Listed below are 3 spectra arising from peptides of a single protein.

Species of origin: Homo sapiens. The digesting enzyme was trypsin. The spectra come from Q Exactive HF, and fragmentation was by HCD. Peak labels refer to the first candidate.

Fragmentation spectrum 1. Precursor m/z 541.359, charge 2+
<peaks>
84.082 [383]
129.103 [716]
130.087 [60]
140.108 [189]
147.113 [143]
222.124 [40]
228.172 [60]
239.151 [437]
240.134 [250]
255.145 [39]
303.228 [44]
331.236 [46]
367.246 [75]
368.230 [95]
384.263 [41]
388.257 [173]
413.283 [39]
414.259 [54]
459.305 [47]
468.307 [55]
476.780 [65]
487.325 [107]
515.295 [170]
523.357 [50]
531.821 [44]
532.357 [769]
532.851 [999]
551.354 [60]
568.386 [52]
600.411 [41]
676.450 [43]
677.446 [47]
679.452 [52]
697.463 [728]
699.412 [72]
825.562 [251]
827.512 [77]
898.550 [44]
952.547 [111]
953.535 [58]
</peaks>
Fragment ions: 84.082 = K-NH3 immonium, 129.103 = y1-H2O, 130.087 = y1-NH3, 147.113 = y1, 239.151 = b2-H2O, 240.134 = b2-NH3, 331.236 = y2, 367.246 = b3-H2O, 368.230 = b3-NH3, 388.257 = y3, 413.283 = y7++, 459.305 = b8-H2O++, 468.307 = b8++, 487.325 = y4, 532.357 = parent-H2O++, 532.851 = parent-NH3++, 551.354 = PLVGK(+56.03) internal, 600.411 = y5, 676.450 = b6-H2O, 697.463 = y6, 825.562 = y7
Potential peptides:
1. QKKPLVGK(+56.03)K | very likely

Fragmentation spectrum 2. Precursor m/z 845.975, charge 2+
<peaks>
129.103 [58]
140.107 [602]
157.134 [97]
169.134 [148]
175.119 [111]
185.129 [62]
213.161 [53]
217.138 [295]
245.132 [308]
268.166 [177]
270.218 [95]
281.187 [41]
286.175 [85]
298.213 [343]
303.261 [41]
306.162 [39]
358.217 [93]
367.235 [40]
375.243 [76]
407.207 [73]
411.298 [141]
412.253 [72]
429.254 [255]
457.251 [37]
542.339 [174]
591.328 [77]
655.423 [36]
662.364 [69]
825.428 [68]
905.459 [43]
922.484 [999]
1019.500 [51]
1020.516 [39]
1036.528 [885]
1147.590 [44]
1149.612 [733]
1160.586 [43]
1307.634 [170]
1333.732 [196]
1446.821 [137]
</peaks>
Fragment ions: 175.119 = y1, 217.138 = a2, 245.132 = b2, 268.166 = K(+56.03)T-H2O internal, 270.218 = LK(+56.03)-CO internal, 286.175 = K(+56.03)T internal, 298.213 = LK(+56.03) internal, 306.162 = y2, 358.217 = b3, 407.207 = y3, 411.298 = LK(+56.03)L internal, 412.253 = K(+56.03)LN internal, 429.254 = MLK(+56.03) internal, 542.339 = b4, 591.328 = y4, 655.423 = b5, 662.364 = y5, 825.428 = y6, 905.459 = y7-NH3, 922.484 = y7, 1019.500 = y8-NH3, 1036.528 = y8, 1149.612 = y9, 1333.732 = y10, 1446.821 = y11
Potential peptides:
1. IMLK(+56.03)LNPYAK(+56.03)TMR | very likely

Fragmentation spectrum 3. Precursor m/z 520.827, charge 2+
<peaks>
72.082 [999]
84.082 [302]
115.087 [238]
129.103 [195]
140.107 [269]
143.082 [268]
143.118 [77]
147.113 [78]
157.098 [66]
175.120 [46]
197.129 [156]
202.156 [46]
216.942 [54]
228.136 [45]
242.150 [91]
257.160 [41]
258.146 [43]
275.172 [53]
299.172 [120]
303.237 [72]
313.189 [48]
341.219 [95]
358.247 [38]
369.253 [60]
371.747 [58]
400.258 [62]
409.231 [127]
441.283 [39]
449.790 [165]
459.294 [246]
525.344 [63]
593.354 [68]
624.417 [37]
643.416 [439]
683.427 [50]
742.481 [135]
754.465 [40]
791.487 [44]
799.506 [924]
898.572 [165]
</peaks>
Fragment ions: 72.082 = V immonium, 84.082 = K-NH3 immonium, 115.087 = a2, 129.103 = y1-H2O, 143.082 = b2, 147.113 = y1, 157.098 = VG internal, 228.136 = AVG internal, 242.150 = b3, 257.160 = y2-H2O, 258.146 = y2-NH3, 275.172 = y2, 299.172 = b4, 313.189 = K(+56.03)Q internal, 341.219 = GVK(+56.03) internal, 369.253 = K(+56.03)K(+56.03) internal, 371.747 = y5++, 400.258 = y6++, 441.283 = y3-H2O, 449.790 = y7++, 459.294 = y3, 525.344 = GVK(+56.03)K(+56.03) internal, 643.416 = y4, 742.481 = y5, 799.506 = y6, 898.572 = y7
Potential peptides:
1. AAVGVK(+56.03)K(+56.03)QK | very likely

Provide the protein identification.
Large ribosomal subunit protein uL4 (RPL4, P36578).

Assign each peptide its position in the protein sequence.
IMLKLNPYAKTMR (324-336), AAVGVKKQK (385-393), QKKPLVGKK (392-400).

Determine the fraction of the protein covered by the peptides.
A total of 29 of 427 residues (7%).